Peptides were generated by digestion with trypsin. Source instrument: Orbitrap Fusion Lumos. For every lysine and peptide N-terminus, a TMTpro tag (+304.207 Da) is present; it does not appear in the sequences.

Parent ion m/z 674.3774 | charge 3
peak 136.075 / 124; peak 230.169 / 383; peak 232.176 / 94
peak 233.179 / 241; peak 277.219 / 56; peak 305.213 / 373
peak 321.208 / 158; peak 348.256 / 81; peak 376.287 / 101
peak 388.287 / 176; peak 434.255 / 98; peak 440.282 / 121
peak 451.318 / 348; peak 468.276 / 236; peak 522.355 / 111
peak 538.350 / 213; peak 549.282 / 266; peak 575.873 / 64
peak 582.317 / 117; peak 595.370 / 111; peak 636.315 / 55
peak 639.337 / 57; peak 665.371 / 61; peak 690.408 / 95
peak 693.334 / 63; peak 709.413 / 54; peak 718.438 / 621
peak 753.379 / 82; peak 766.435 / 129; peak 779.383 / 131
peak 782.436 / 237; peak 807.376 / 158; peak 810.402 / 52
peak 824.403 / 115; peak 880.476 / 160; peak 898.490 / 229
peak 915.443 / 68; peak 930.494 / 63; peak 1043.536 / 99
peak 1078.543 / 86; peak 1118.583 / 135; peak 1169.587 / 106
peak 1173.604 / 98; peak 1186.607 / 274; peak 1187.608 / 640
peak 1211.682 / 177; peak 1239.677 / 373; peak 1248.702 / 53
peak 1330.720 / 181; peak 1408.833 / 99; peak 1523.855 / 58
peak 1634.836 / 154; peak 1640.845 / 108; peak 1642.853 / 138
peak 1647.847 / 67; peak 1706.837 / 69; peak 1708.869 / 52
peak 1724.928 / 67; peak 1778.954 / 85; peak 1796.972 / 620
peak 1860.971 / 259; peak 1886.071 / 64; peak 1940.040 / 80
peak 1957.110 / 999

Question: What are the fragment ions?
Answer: y1 +K (451.318); y2 +S (538.350); y4 +PM(+15.99) (782.436); b1 +E (434.255); b2 +D (549.282); b3 +S (636.315); b4 +G (693.334); b5 +N (807.376); b6 +K (1239.677); y4-CH4SO (718.438); y8-CH4SO (1408.833); y9-CH4SO (1523.855); a5 (779.383); a6 (1211.682); whole tag (305.213)

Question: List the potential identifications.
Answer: EDSGNKPM(+15.99)SK
Estimated confidence: 0.99

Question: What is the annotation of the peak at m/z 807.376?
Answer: The identity of the m/z 807.376 peak is b5: the first 5 residues (EDSGN), charge 1+.

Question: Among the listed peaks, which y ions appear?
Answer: y1, y2 and y4.

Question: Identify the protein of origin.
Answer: Survival of motor neuron-related-splicing factor 30 (Smndc1, Q8BGT7), residues 133 to 142.

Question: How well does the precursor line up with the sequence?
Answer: That is an error of +1.1 ppm, since the calculated m/z is 674.3766.